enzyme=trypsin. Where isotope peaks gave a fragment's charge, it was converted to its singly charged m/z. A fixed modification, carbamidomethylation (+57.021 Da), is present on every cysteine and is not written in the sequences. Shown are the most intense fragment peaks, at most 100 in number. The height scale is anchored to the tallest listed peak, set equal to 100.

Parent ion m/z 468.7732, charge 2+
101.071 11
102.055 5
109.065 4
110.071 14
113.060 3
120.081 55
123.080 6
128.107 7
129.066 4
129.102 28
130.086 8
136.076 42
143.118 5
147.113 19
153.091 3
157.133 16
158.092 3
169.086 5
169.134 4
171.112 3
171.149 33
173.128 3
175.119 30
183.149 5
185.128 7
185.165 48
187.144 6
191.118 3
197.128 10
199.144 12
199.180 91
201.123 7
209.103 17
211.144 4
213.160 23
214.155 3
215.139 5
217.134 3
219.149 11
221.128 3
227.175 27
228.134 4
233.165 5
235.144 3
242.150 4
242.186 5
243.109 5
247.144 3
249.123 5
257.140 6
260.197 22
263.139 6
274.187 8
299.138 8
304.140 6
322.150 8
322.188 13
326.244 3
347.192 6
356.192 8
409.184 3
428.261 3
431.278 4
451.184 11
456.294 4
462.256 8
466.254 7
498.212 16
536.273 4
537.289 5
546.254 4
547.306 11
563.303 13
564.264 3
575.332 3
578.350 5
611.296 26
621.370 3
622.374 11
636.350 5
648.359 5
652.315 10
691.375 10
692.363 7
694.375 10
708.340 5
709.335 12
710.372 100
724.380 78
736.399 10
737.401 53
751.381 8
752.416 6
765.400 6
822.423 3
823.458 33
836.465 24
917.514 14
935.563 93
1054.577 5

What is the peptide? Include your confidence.
IIFTSDLK, 0.99

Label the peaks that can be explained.
147.113	y1
260.197	y2
462.256	y4
563.303	y5
710.372	y6
823.458	y7
227.175	b2
129.102	y1-H2O
130.086	y1-NH3
242.186	y2-H2O
692.363	y6-H2O
199.180	a2
451.184	int(FTSD)
120.081	imm(F)

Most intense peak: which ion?
The signal at m/z 710.372 corresponds to y6, namely the last 6 residues (FTSDLK), charge 1+.

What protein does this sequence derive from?
Probable transcriptional regulator SLK2 (LOC104215736, A0A1U7VPU9, Nicotiana sylvestris), residues 438 to 445 (not unique: other genes encoding it, 2).

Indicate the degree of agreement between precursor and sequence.
The theoretical value, m/z 468.7737, yields a relative error of -1.0 ppm.

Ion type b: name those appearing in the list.
b2.